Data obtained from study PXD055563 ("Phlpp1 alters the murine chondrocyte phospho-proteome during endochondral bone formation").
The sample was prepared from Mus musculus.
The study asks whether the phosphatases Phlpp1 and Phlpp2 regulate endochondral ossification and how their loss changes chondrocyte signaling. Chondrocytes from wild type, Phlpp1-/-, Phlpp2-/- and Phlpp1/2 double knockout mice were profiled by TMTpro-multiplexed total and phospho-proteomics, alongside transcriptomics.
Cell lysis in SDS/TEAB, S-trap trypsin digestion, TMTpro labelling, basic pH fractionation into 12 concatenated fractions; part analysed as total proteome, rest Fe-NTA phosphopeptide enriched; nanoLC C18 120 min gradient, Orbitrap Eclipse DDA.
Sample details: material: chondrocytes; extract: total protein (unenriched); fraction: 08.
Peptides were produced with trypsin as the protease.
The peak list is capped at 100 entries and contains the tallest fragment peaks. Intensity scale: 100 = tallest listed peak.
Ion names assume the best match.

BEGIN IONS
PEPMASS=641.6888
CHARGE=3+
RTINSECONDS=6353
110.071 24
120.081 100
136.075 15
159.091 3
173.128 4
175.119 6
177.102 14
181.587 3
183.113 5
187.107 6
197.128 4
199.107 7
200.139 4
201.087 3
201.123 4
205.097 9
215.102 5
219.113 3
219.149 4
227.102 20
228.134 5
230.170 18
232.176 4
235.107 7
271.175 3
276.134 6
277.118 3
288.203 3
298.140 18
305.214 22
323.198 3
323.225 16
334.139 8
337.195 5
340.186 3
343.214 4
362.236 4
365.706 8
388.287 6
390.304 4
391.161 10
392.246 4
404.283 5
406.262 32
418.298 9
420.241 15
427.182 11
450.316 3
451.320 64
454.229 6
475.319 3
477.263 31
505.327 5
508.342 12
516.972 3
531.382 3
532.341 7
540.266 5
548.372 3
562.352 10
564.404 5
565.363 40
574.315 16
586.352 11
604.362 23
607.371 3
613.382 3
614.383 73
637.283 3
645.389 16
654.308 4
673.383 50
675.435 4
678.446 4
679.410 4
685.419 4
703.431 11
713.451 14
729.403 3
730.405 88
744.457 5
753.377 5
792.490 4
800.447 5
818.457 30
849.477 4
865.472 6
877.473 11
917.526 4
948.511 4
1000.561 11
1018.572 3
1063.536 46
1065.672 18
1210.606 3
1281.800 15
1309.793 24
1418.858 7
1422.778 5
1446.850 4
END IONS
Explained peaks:
451.320,y1 +K(+304.21)
614.383,y2 +Y
713.451,y3 +V
420.241,b1 +(+304.21)-D
477.263,b2 +G
574.315,b3 +P
673.383,b4 +V
730.405,b5 +G
877.473,b6 +F
948.511,b7 +A
1063.536,b8 +D
1210.606,b9 +F
392.246,a1
645.389,a4
849.477,a6
177.102,int(GF-CO)
197.128,int(PV)
205.097,int(GF)
219.113,int(FA)
276.134,int(GFA)
334.139,int(FAD)
391.161,int(GFAD)
120.081,immonium F
136.075,immonium Y
305.214,intact tag
Ranking:
1. (+304.21)-DGPVGFADFVYK(+304.21) [0.99]
Modifications: a TMTpro tag on the N-terminus and a TMTpro tag on K12; Elemental formula: C79[13C]14H137N15[15N]4O24; Calculated monoisotopic mass: 1922.0435 Da; Mass error: +0.6 ppm; Intensity explained: 51%; Precursor neutral mass: 1922.045 Da